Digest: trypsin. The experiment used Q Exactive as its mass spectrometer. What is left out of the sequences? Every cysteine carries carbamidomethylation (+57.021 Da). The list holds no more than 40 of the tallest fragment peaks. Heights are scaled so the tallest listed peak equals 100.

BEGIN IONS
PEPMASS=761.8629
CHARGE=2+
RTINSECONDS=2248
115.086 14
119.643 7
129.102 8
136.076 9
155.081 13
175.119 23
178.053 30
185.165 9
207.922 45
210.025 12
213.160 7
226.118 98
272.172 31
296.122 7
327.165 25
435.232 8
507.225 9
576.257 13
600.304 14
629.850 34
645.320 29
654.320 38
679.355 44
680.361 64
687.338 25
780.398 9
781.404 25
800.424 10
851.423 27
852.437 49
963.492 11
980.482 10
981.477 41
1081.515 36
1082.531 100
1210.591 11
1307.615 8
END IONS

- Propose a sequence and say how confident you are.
  1. ESPQTEATPFYPR (99%)

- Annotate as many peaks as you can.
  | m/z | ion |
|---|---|
| 136.076 | Y immonium |
| 175.119 | y1 |
| 272.172 | y2 |
| 296.122 | b3-H2O |
| 327.165 | internal-PQT |
| 435.232 | y3 |
| 679.355 | y5 |
| 780.398 | y6 |
| 980.482 | y8 |
| 1081.515 | y9 |

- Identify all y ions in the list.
  y1, y2, y3, y5, y6, y8 and y9.

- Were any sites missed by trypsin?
  Zero.